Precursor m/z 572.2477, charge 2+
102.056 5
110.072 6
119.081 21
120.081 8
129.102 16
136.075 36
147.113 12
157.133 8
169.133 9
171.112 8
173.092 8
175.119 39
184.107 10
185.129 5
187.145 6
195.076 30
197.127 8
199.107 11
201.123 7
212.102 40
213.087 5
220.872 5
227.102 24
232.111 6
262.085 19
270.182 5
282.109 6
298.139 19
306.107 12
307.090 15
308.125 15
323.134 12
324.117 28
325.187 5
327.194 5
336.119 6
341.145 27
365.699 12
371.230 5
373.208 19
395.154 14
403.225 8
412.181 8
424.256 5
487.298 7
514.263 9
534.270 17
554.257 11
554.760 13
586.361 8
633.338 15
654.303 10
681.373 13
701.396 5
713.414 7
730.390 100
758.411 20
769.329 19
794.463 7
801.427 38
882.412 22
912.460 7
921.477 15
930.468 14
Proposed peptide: TC[+57.0215]LDC[+57.0215]FTAR
Posterior probability: 90%
Mods: carbamidomethylation on C2 and carbamidomethylation on C5
Explained intensity: 12%
Cleavages seen: 4 of 8
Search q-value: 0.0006
Neutral mass: 1142.481 Da
Order taken from the database: T1-C2, C5-A8
Fragment matches: {"120.081": "imm F", "175.119": "y1", "262.085": "b2", "654.303": "y5", "769.329": "y6", "882.412": "y7"}
Likely co-fragmented peptide: NPEAPVMLDR (2+, m/z 571.29): b2 212.102, b3 341.145, b4 412.181, y4 534.270, y5 633.338, y6 730.390, y7 801.427, y8 930.468

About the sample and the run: The sample analysed here came from Arabidopsis thaliana. Anthers at flower stages 12-15 were collected; proteins were immunoprecipitated via the FLAG or GFP tag and analysed by LC-MS/MS on an LTQ instrument. Sample details: material: anthers; time: flower stage 12-15; genotype: QQS overexpression (35S:QQS-Flag); extract: anti-FLAG immunoprecipitation. Proteins were subjected to digestion with trypsin. Setup: LTQ, HCD.